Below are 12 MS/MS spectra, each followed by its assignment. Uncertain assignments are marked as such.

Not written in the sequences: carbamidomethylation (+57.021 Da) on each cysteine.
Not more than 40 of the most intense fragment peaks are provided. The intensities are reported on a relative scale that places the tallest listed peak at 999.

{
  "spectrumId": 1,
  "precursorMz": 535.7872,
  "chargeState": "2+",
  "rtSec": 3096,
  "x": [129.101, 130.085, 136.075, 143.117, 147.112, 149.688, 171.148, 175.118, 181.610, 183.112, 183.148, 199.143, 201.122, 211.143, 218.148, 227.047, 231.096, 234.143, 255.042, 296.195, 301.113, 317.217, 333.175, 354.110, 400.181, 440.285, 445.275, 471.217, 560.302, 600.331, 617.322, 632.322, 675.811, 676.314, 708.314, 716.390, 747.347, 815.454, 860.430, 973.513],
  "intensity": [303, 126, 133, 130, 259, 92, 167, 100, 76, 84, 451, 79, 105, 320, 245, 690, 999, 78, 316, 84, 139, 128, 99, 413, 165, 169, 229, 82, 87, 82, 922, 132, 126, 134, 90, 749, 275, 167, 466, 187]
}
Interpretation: PLIDALDDAK
Confidence in the match: very high
Mods: none
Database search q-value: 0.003
Peptide ends: one end was not made by the enzyme
What each peak is: y(1) 147.112 | y(2) 218.148 | y(3) 333.175 | y(6) 632.322 | y(7) 747.347 | y(8) 860.430 | y(9) 973.513 | b(2) 211.143 | y(1)-H2O 129.101 | y(1)-NH3 130.085 | y(2)-NH3 201.122 | a(2) 183.148

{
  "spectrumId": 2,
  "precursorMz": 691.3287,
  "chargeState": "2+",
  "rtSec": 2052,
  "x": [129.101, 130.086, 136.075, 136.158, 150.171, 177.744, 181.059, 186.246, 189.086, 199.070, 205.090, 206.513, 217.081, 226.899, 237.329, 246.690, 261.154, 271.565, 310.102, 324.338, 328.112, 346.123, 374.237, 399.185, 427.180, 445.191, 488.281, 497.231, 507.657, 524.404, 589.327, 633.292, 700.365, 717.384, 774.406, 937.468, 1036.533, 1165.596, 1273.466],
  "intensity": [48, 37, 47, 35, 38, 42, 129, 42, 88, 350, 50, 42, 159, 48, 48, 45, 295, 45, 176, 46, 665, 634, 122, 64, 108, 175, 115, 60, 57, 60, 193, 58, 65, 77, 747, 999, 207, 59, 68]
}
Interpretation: (+42.01)-SSEVYGQTNIGGK
Confidence in the match: high
Mods: acetylation on the N-terminus
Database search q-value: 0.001
What each peak is: y(3) 261.154 | y(4) 374.237 | y(5) 488.281 | y(6) 589.327 | y(7) 717.384 | y(8) 774.406 | y(9) 937.468 | y(10) 1036.533 | b(2) 217.081 | b(3) 346.123 | b(4) 445.191 | y(1)-H2O 129.101 | y(1)-NH3 130.086 | y(7)-NH3 700.365 | b(2)-H2O 199.070 | b(3)-H2O 328.112 | b(4)-H2O 427.180 | a(2) 189.086 | immonium Y 136.075

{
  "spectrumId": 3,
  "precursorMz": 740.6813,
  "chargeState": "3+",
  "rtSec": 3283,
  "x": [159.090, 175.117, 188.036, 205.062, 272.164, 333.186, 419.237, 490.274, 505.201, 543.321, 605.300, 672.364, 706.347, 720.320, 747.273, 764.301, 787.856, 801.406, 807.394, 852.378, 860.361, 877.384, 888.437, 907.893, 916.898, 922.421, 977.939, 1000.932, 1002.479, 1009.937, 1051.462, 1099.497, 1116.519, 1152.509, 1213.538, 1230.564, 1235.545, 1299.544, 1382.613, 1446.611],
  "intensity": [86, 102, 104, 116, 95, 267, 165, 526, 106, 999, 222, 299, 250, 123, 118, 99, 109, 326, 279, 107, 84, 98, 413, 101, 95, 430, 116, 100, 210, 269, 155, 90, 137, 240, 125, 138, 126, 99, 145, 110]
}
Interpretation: FDGNACVLLNNNSEQ(+0.98)PIGTR
Confidence in the match: low
Alternative assignments: FDGNACVILNNNSEQ(+0.98)PIGTR (low)
Leucine and isoleucine cannot be told apart here.
What each peak is, taking the likeliest candidate: y(1) 175.117 | y(3) 333.186 | y(5) 543.321 | y(5)²⁺ 272.164 | y(6) 672.364 | y(7) 801.406 | y(8) 888.437 | y(9) 1002.479 | y(10) 1116.519 | y(11) 1230.564 | b(5) 505.201 | b(7) 764.301 | b(8) 877.384 | y(10)-NH3 1099.497 | y(11)-NH3 1213.538 | b(7)-NH3 747.273 | b(8)-NH3 860.361

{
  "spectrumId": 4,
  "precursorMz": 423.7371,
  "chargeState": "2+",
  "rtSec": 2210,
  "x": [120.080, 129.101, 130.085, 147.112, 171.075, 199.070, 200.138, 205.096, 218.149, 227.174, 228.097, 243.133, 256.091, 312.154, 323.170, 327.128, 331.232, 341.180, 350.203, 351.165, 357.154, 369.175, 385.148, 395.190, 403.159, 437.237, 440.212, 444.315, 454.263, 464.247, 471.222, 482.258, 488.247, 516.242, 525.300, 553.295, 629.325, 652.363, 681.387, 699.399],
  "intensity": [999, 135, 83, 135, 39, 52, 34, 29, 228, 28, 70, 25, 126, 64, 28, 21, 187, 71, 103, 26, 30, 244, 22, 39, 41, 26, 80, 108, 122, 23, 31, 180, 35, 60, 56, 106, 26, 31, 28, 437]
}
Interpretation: FGS(-18.01)ELLAK
Confidence in the match: low
Alternative assignments: FGSE(-18.01)LLAK (very low)
Same sequence; the site is what is uncertain.
What each peak is, taking the likeliest candidate: y(1) 147.112 | y(2) 218.149 | y(3) 331.232 | y(4) 444.315 | y(7) 699.399 | y(7)²⁺ 350.203 | b(2) 205.096 | b(4) 403.159 | b(5) 516.242 | b(6) 629.325 | y(1)-H2O 129.101 | y(1)-NH3 130.085 | y(2)-H2O 200.138 | y(7)-H2O 681.387 | b(4)-H2O 385.148 | a(5) 488.247 | internal S(-18.01)E-CO 171.075 | internal S(-18.01)E 199.070 | internal LL 227.174 | internal EL 243.133 | internal GS(-18.01)E 256.091 | internal S(-18.01)EL 312.154 | internal GS(-18.01)EL 369.175 | immonium F 120.080

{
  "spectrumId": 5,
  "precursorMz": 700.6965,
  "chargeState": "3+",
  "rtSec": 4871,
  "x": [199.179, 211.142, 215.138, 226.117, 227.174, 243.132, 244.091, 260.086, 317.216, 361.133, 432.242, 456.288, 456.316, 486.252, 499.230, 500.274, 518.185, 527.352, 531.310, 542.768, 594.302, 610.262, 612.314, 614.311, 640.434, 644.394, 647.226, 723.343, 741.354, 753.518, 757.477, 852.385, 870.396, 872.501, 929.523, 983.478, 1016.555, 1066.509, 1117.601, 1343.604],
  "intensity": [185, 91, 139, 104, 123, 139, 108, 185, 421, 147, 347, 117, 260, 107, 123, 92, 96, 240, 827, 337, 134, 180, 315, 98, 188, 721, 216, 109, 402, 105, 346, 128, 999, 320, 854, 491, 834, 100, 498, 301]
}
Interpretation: CIN(-17.03)KLEEITSGDLIVDGLK
Confidence in the match: moderate
What each peak is: y(3) 317.216 | y(4) 432.242 | y(5) 531.310 | y(6) 644.394 | y(7) 757.477 | y(8) 872.501 | y(9) 929.523 | y(10) 1016.555 | y(11) 1117.601 | b(4) 499.230 | b(5) 612.314 | b(6) 741.354 | b(7) 870.396 | b(8) 983.478 | b(9)²⁺ 542.768 | b(12) 1343.604 | b(5)-H2O 594.302 | b(6)-H2O 723.343 | b(7)-H2O 852.385 | b(9)-H2O 1066.509 | internal LI-CO 199.179 | internal IT 215.138 | internal N(-17.03)K 226.117 | internal LI 227.174 | internal LE 243.132 | internal SGD 260.086 | internal TSGD 361.133

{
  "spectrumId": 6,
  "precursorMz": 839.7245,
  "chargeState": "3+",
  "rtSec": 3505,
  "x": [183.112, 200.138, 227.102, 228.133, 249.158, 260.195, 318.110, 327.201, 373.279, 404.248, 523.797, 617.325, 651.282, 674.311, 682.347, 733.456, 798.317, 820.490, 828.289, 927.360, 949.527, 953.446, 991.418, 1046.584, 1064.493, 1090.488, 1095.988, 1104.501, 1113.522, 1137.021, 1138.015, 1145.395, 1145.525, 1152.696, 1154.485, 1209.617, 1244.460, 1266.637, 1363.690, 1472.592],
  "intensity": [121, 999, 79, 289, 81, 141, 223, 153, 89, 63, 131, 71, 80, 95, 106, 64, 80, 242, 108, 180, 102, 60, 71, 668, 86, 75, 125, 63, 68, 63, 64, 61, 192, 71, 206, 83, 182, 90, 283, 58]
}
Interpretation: NIVDGNHQM(+15.99)EPGM(+31.99)PESFNVLLK
Confidence in the match: high
Mods: oxidation on M9 and dioxidation on M13
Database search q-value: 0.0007
What each peak is: y(2) 260.195 | y(3) 373.279 | y(6) 733.456 | y(7) 820.490 | y(8) 949.527 | y(9) 1046.584 | y(9)²⁺ 523.797 | y(10) 1209.617 | y(11) 1266.637 | y(12) 1363.690 | y(12)²⁺ 682.347 | y(19)²⁺ 1095.988 | y(20)²⁺ 1145.525 | b(2) 228.133 | b(3) 327.201 | b(10) 1154.485 | y(20)-CH4SO²⁺ 1113.522 | y(20)-NH3²⁺ 1137.021 | b(10)-CH4SO 1090.488 | a(2) 200.138 | internal EP 227.102 | internal PGM(+31.99) 318.110 | internal PESFNV 674.311

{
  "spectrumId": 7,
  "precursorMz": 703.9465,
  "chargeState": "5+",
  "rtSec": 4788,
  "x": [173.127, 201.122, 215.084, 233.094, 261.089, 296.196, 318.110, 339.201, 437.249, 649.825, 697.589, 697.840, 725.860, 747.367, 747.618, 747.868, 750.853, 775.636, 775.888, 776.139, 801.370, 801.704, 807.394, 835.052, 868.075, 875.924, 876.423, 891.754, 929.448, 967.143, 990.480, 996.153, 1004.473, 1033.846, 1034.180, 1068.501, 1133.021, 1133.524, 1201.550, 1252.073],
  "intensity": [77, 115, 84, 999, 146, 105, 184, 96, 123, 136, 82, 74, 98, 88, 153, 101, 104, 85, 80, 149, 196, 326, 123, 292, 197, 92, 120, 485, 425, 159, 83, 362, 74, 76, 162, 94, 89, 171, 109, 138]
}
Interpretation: CVGVISLIAVTHEQQEHISDNLREFSDYVR via the M+1 peak
Confidence in the match: high
Mods: only the fixed ones
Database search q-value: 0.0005
What each peak is: y(3) 437.249 | y(10)²⁺ 649.825 | y(12)²⁺ 750.853 | y(13)²⁺ 807.394 | y(14)²⁺ 875.924 | y(16)²⁺ 1004.473 | y(17)²⁺ 1068.501 | y(18)²⁺ 1133.021 | y(19)²⁺ 1201.550 | y(19)³⁺ 801.370 | y(20)²⁺ 1252.073 | y(20)³⁺ 835.052 | y(21)³⁺ 868.075 | y(22)³⁺ 891.754 | y(23)³⁺ 929.448 | y(24)³⁺ 967.143 | y(25)³⁺ 996.153 | y(26)³⁺ 1033.846 | internal IS-CO 173.127 | internal IS 201.122 | y(19)³⁺ M+1 801.704 | y(14)²⁺ M+1 876.423 | y(26)³⁺ M+1 1034.180 | y(18)²⁺ M+1 1133.524

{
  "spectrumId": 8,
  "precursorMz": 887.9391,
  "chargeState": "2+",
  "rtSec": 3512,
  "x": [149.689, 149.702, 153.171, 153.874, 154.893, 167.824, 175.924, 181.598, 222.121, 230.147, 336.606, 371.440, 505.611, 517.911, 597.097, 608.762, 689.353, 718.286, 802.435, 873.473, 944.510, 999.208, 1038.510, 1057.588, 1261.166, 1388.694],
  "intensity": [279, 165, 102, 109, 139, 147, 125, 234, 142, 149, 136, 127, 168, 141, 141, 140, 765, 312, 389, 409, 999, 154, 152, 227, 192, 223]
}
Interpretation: ADISSDEIAAIGITNQ(+0.98)R
Confidence in the match: low
Alternative assignments: ADISSDEIAAIGITN(+0.98)QR (very low)
Same sequence; the site is what is uncertain.
What each peak is, taking the likeliest candidate: y(6) 689.353 | y(7) 802.435 | y(8) 873.473 | y(9) 944.510 | y(10) 1057.588 | y(13) 1388.694 | b(7) 718.286

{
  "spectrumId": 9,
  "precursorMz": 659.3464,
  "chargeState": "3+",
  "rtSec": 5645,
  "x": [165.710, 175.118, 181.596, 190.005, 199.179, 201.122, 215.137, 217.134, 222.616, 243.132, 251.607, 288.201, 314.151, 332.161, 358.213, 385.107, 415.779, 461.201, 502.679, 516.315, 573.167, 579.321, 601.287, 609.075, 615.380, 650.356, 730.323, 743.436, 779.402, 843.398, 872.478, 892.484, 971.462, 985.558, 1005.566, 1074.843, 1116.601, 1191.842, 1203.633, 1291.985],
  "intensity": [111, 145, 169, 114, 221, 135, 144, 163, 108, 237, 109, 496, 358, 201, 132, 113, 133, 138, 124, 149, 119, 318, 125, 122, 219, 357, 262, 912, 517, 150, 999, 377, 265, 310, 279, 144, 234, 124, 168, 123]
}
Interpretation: (+27.99)-KDLSEELQILEAGLFSR
Confidence in the match: very low
Alternative assignments: KDLS(+27.99)EELQILEAGLFSR (very low); K(+27.99)DLSEELQILEAGLFSR (very low)
Same sequence; the site is what is uncertain.
What each peak is, taking the likeliest candidate: y(1) 175.118 | y(5) 579.321 | y(6) 650.356 | y(7) 779.402 | y(8) 892.484 | y(9) 1005.566 | b(5) 601.287 | b(6) 730.323 | b(7) 843.398 | b(8) 971.462 | y(10)-NH3 1116.601

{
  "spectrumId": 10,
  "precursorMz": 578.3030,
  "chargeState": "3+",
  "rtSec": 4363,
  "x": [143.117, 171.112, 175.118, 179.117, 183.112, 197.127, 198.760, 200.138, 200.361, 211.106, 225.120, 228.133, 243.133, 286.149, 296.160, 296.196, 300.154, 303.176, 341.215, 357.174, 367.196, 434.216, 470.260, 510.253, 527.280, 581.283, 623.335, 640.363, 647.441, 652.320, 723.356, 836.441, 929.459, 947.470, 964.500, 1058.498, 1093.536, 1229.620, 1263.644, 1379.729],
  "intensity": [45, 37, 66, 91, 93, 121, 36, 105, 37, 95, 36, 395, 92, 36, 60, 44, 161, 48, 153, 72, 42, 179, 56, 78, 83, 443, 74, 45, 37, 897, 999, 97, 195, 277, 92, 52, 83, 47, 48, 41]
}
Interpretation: LNLEGLEQIAAFMQR
Confidence in the match: moderate
What each peak is: y(1) 175.118 | y(2) 303.176 | y(3) 434.216 | y(4) 581.283 | y(5) 652.320 | y(6) 723.356 | y(7) 836.441 | y(8) 964.500 | y(9) 1093.536 | y(11) 1263.644 | b(2) 228.133 | b(3) 341.215 | b(4) 470.260 | b(5) 527.280 | b(6) 640.363 | y(2)-NH3 286.149 | y(8)-NH3 947.470 | b(2)-NH3 211.106 | b(5)-NH3 510.253 | b(6)-NH3 623.335 | a(2) 200.138 | internal GL-CO 143.117 | internal GL 171.112 | internal LE-H2O 225.120 | internal LE 243.133 | internal LEG 300.154 | internal NLE 357.174

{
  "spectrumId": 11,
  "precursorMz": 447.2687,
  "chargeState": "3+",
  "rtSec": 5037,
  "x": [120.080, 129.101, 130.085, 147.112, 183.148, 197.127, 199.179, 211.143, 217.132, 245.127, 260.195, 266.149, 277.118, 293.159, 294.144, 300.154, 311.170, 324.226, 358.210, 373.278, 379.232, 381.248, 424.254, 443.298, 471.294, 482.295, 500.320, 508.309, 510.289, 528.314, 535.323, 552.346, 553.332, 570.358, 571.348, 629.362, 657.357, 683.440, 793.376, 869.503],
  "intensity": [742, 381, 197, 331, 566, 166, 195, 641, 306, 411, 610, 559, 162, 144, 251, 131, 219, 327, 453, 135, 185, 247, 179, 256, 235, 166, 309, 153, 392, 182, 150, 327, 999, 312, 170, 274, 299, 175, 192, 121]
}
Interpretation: FPLLGELQS(-18.01)ILK
Confidence in the match: high
Mods: dehydration on S9
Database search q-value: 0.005
What each peak is: y(1) 147.112 | y(2) 260.195 | y(3) 373.278 | y(5) 570.358 | y(6) 683.440 | y(8) 869.503 | b(2) 245.127 | b(3) 358.210 | b(4) 471.294 | b(5) 528.314 | b(6) 657.357 | y(1)-H2O 129.101 | y(1)-NH3 130.085 | y(5)-H2O 552.346 | y(5)-NH3 553.332 | a(2) 217.132 | a(4) 443.298 | a(5) 500.320 | a(6) 629.362 | internal PL-CO 183.148 | internal PL 211.143 | internal LQS(-18.01)-H2O 293.159 | internal LGE 300.154 | internal LQS(-18.01) 311.170 | internal PLL 324.226 | internal PLLG 381.248 | internal LQS(-18.01)I 424.254 | internal PLLGE 510.289 | immonium F 120.080

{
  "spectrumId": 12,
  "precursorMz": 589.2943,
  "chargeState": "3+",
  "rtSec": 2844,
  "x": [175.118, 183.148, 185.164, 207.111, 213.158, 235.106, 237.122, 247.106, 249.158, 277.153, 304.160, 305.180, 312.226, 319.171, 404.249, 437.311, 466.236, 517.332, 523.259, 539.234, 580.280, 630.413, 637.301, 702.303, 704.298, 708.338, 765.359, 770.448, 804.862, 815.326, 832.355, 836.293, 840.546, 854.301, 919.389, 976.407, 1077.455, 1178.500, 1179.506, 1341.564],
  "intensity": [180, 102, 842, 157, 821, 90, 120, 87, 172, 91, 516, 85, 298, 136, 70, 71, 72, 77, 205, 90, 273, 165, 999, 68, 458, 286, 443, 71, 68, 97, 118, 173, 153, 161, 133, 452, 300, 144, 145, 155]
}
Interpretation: IVVIYTTGSQATMD(-18.01)ER
Confidence in the match: low
Alternative assignments: IVVIYTTGSQAT(-18.01)MDER (low)
Same sequence; the site is what is uncertain.
What each peak is, taking the likeliest candidate: y(1) 175.118 | y(2) 304.160 | y(6) 704.298 | y(7) 832.355 | y(8) 919.389 | y(9) 976.407 | y(10) 1077.455 | y(10)²⁺ 539.234 | y(11) 1178.500 | y(12) 1341.564 | b(2) 213.158 | b(3) 312.226 | y(7)-NH3 815.326 | a(2) 185.164 | internal IY-CO 249.158 | internal IY 277.153 | y(11) M+1 1179.506

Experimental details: Cleavage enzyme: trypsin. The instrument was Orbitrap Fusion Lumos, and the fragmentation method was HCD.